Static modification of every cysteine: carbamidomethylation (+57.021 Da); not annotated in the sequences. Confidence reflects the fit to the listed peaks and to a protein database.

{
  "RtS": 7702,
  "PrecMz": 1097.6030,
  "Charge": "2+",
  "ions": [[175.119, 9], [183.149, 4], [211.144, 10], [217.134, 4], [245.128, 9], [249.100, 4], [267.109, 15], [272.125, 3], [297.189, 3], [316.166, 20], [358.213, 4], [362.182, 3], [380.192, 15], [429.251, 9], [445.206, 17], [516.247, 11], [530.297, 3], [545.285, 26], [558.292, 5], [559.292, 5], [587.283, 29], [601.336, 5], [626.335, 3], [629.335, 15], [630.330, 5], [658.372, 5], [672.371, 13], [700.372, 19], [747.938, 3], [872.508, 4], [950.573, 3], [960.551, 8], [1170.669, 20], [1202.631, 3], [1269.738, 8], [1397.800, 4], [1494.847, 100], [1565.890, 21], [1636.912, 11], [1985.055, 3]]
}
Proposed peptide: LPFAEAAPGAVGLQTLLPAAMR, 99%
Mods: none | Cleavages seen: 13 of 21 | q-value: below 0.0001 | Protein: Dihydroorotase (Pden_2554, A1B547) | Taxon: Paracoccus denitrificans
Peak labels: 175.119 y1+ | 183.149 a2+ | 211.144 b2+ | 217.134 internal-PF-CO | 245.128 internal-PF | 272.125 internal-AEA | 316.166 internal-PFA | 358.213 b3+ | 429.251 b4+ | 445.206 internal-PFAE | 516.247 internal-PFAEA | 530.297 a5+ | 545.285 y5+ | 558.292 b5+ | 587.283 internal-PFAEAA | 601.336 a6+ | 629.335 b6+ | 658.372 y6+ | 672.371 a7+ | 700.372 b7+ | 747.938 y15++ | 872.508 y8+ | 1170.669 y11+ | 1269.738 y12+ | 1397.800 y14+ | 1494.847 y15+ | 1565.890 y16+ | 1636.912 y17+

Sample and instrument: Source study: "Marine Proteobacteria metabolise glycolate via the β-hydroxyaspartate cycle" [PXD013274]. The sample analysed here came from Paracoccus denitrificans PD1222. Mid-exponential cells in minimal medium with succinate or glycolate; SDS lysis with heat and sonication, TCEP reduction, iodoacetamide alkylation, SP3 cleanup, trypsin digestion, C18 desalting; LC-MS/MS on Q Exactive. Recorded for this sample: strain: PD1222; material: cells; time: mid-exponential phase; extract: SDS lysate, tryptic peptides (SP3). The enzyme used for digestion was trypsin. The peptides were measured on Q Exactive.